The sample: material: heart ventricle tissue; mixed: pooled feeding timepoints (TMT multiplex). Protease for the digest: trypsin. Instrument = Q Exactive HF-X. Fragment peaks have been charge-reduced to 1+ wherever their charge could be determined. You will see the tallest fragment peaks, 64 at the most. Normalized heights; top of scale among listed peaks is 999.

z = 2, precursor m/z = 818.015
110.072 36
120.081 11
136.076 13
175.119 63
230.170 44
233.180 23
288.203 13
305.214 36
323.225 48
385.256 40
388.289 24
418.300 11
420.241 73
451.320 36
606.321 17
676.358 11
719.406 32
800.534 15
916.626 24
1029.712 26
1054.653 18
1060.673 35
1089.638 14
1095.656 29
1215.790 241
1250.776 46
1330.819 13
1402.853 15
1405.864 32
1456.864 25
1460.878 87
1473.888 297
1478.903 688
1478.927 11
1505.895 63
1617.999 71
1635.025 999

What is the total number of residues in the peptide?
It contains 8 residues.

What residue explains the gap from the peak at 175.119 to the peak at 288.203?
The spacing of 113.084 matches leucine or isoleucine (L/I), whose residue mass is 113.084.

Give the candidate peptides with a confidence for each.
[TMTpro]-DWLVK[TMTpro]PIR (99%)

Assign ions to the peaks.
prec: 1635.025
y7: 1215.790
b1: 420.241
y1: 175.119
b5: 1250.776
y3: 385.256
whole tag: 305.214
b3: 719.406
y6: 1029.712
y5: 916.626
b2: 606.321
y4-NH3: 800.534
y2: 288.203

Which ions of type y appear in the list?
y1, y2, y3, y5, y6 and y7.

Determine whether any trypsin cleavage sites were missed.
No missed cleavages.

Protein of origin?
Titin (TTN, A0A9F5I8Y1), residues 10598 to 10605.

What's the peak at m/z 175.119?
Peak m/z 175.119 -> y1: the last residue (R), charge 1+.